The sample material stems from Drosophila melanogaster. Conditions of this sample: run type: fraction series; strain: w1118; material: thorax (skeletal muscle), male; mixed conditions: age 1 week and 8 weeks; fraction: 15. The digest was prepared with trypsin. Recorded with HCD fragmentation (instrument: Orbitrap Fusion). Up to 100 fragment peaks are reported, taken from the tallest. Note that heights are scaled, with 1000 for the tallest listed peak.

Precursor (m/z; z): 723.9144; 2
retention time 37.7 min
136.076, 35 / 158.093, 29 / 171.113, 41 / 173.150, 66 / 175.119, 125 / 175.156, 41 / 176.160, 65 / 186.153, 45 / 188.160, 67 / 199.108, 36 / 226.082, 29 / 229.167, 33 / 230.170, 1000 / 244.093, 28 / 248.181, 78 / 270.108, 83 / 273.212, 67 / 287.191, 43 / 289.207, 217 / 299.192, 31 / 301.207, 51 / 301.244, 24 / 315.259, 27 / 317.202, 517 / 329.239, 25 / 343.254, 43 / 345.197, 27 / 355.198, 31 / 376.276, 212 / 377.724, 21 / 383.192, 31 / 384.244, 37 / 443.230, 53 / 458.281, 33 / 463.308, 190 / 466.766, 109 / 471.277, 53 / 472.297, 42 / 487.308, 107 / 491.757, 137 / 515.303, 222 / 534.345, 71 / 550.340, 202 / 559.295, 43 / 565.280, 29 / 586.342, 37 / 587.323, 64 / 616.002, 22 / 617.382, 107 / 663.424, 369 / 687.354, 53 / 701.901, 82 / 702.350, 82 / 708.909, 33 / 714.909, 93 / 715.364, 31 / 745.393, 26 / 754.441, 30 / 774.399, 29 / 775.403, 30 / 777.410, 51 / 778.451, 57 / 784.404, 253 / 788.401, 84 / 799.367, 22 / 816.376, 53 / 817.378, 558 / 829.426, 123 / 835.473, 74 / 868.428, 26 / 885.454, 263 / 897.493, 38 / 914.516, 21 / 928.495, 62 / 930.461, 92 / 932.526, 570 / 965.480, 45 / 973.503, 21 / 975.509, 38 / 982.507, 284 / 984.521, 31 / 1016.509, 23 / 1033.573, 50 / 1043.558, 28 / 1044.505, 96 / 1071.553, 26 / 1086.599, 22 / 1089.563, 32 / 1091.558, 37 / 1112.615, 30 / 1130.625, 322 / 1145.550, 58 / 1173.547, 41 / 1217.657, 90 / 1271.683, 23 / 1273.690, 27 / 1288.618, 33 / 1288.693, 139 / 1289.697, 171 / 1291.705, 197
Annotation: y1 = 376.276, y2 = 463.308, y3 = 550.340, y4 = 663.424, y5 = 778.451, y6 = 835.473, y7 = 932.526, y7²⁺ = 466.766, y8 = 1033.573, y9 = 1130.625, b1 = 317.202, b3 = 515.303, b6 = 784.404, b7 = 897.493, b8 = 984.521, b9 = 1071.553, y7-H2O = 914.516, y9-H2O = 1112.615, a1 = 289.207, a3 = 487.308, a9 = 1043.558, precursor-H2O²⁺ = 714.909, int(PGD) = 270.108, int(PGDL) = 383.192, tag ion = 230.170
Best hit: (+229.16)-SPTPGDLSSK(+229.16) (almost certain, 99%)
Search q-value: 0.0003
Order not fixed by the main ion series: none